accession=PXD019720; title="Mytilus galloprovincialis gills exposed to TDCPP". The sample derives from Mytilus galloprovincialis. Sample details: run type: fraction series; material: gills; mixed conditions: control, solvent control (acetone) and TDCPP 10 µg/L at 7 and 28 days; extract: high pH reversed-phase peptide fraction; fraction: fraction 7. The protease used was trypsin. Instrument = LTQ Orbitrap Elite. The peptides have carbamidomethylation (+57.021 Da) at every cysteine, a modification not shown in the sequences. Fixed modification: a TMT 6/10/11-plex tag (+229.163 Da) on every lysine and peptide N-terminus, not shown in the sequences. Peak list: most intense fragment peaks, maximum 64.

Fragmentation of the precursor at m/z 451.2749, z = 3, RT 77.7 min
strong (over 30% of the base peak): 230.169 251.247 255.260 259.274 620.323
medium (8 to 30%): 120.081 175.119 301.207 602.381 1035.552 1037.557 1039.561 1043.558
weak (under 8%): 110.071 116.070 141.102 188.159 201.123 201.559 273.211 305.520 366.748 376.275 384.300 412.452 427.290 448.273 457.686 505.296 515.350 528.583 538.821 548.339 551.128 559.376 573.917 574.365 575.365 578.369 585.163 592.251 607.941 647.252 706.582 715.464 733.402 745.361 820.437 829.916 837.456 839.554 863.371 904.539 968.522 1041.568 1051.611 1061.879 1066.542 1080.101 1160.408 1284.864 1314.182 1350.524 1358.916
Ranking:
1. AFGDISKR, 99%
Modifications: only the fixed ones
Elemental formula: C55[13C]8H104N14[15N]2O16
Bond coverage: 7 of 7
Protein: FUN14 domain-containing protein 1 (MGAL_10B024235, A0A8B6C2L2)
Position in protein: 23-30
Interpreted peaks:
* 120.081 = F immonium
* 175.119 = y1
* 230.169 = tag ion
* 273.211 = a1
* 301.207 = b1
* 366.748 = y4^2+
* 448.273 = b2
* 505.296 = b3
* 515.350 = y2-17
* 602.381 = y3-17
* 620.323 = b4
* 715.464 = y4-17
* 733.402 = b5
* 820.437 = b6
* 904.539 = y6
* 1051.611 = y7